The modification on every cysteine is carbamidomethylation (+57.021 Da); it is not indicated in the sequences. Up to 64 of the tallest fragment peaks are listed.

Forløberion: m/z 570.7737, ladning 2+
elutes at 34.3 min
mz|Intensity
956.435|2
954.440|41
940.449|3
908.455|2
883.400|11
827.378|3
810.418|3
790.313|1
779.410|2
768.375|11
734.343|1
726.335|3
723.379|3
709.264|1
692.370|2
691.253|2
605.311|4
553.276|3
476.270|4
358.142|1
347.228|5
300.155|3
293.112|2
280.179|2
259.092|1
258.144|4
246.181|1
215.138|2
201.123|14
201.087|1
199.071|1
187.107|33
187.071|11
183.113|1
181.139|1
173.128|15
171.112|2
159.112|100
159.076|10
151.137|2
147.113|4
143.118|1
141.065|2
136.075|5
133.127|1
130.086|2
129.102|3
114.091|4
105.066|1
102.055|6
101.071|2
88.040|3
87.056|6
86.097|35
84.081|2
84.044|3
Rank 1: SVADYEETVK 99%
Error: -1.6 ppm; Matched intensity: 76%; Protein: Alpha-aminoadipic semialdehyde dehydrogenase (ALDH7A1, P49419); Protein's organism: Homo sapiens; Stretches of unproven order: S1-V2
Labelled peaks:
147.113 y_1
246.181 y_2
347.228 y_3
476.270 y_4
605.311 y_5
768.375 y_6
883.400 y_7
954.440 y_8
187.107 b_2
258.144 b_3
129.102 y_1-H2O
130.086 y_1-NH3
159.112 a_2
143.118 internal VA-CO
159.076 internal AD-CO
171.112 internal VA
173.128 internal TV-CO
183.113 internal TV-H2O
187.071 internal AD
201.123 internal TV
259.092 internal EE
293.112 internal YE
84.044 E-H2O immonium
84.081 K-NH3 immonium
88.040 D immonium
102.055 E immonium
136.075 Y immonium

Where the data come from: Species of origin: Homo sapiens. Recorded for this sample: strain: HCA2-hTert; material: primary fibroblasts; genotype: ATG5 knockout; treatment: heavy SILAC labeling (13C6 Arg, 13C6 Lys); time: 4 days of labeling; medium: SILAC MEM with 15% dialyzed FBS; setting: confluent quiescent culture; fraction: 1. Fragmented using HCD.